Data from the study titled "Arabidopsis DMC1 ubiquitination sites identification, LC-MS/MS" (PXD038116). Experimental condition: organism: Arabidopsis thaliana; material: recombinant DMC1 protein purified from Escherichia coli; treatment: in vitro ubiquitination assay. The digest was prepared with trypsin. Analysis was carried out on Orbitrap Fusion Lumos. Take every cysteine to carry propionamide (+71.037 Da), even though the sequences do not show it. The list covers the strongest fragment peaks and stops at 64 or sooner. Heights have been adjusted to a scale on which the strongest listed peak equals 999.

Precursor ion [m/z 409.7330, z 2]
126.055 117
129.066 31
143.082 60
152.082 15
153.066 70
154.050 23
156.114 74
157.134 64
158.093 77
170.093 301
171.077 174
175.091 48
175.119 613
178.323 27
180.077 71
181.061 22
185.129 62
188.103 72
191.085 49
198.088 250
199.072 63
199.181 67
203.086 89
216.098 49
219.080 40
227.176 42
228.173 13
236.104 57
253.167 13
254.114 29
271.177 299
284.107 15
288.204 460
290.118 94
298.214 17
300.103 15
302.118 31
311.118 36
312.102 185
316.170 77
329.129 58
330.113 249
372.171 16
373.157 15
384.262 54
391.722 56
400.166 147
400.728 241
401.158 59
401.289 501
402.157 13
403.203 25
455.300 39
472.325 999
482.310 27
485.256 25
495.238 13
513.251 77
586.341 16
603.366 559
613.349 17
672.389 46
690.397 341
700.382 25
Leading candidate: QSMAIIR
Probability: 0.99
Modified residues: none; Chemical formula: C34H63N11O10S; Monoisotopic mass: 817.4480 Da; Precursor mass error: +4.2 ppm; Intensity explained: 78%; Backbone bonds with an ion: 6 of 6; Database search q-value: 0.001; Neutral mass: 817.451 Da; Peptide ends: one end was not made by the enzyme; Residues whose order the peaks leave open: none
Annotated peaks:
y1 +R 175.119
y2 +I 288.204
y3 +I 401.289
y4 +A 472.325
y5 +M 603.366
y6 +S 690.397
b2 +QS 216.098
y1-NH3 158.093
y2-NH3 271.177
y3-NH3 384.262
y4-NH3 455.300
y5-NH3 586.341
y6-H2O 672.389
b2-H2O 198.088
b2-NH3 199.072
b3-H2O 329.129
b3-NH3 330.113
b4-H2O 400.166
b5-H2O 513.251
a2 188.103
p-H2O++ 400.728
internal-AI-CO 157.134
internal-MA-CO 175.091
internal-AI 185.129
internal-SM-CO 191.085
internal-II-CO 199.181
internal-MA 203.086
internal-SM 219.080
internal-II 227.176
internal-SMA 290.118
internal-AII 298.214
internal-MAI 316.170
internal-SMAI 403.203